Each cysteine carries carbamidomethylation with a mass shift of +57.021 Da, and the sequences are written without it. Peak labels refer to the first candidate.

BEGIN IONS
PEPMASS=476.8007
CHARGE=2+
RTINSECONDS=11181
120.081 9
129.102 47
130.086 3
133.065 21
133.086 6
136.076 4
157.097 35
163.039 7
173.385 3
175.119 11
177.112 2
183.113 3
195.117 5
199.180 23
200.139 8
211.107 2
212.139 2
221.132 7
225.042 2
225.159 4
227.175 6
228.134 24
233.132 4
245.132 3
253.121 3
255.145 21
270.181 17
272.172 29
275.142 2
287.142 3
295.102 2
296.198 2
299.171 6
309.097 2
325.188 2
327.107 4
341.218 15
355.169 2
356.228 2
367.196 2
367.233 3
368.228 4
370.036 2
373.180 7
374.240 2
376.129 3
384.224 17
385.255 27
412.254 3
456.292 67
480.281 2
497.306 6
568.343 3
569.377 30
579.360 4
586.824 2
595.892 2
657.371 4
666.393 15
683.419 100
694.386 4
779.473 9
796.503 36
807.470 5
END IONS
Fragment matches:
mz,ion
175.12,y1 +R
272.17,y2 +P
385.26,y3 +L
456.29,y4 +A
569.38,y5 +L
683.42,y6 +N
796.50,y7 +I
157.10,b1 +[Carbamyl]-L
270.18,b2 +I
384.22,b3 +N
497.31,b4 +L
568.34,b5 +A
255.15,y2-NH3
368.23,y3-NH3
666.39,y6-NH3
779.47,y7-NH3
367.20,b3-NH3
480.28,b4-NH3
129.10,a1
356.23,a3
200.14,internal-IN-CO
228.13,internal-IN
299.17,internal-NLA
341.22,internal-INL
412.25,internal-INLA
Best match: [Carbamyl]-LINLALPR, fairly high
Mods: carbamylation on the N-terminus; Explained intensity: 75%; Precursor neutral mass: 951.587 Da

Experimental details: The enzyme used for digestion was trypsin. Run on Orbitrap Fusion, fragmented with HCD.